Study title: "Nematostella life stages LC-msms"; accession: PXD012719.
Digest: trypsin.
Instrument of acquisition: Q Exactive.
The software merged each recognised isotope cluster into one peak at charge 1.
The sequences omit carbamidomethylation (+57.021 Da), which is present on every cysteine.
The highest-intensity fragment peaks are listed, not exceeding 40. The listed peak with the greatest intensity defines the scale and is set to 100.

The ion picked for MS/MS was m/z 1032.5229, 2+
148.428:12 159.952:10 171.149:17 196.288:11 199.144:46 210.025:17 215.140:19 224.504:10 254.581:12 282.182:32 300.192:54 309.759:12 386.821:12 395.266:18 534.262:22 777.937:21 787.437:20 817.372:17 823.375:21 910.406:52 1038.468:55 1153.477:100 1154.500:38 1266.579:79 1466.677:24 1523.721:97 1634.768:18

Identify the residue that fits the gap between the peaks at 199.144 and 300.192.
The observed gap, 101.048, agrees with the residue mass of threonine (T), 101.048.

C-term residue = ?
Arginine (R).

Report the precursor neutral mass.
Evaluating 2 × (m/z − 1.00728) gives 2063.031 Da.

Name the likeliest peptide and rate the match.
VVTLQGSLIDQSGTMSGGGTR
Certainty: confident

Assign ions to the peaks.
171.149 -> a2 | 199.144 -> b2 | 215.140 -> internal-TL | 282.182 -> b3-H2O | 300.192 -> b3 | 395.266 -> b4-H2O | 534.262 -> y6 | 823.375 -> y9 | 910.406 -> y10 | 1038.468 -> y11 | 1266.579 -> y13 | 1466.677 -> y15 | 1523.721 -> y16 | 1634.768 -> y17-NH3

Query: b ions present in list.
b2 and b3.

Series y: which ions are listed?
y6, y9, y10, y11, y13, y15 and y16.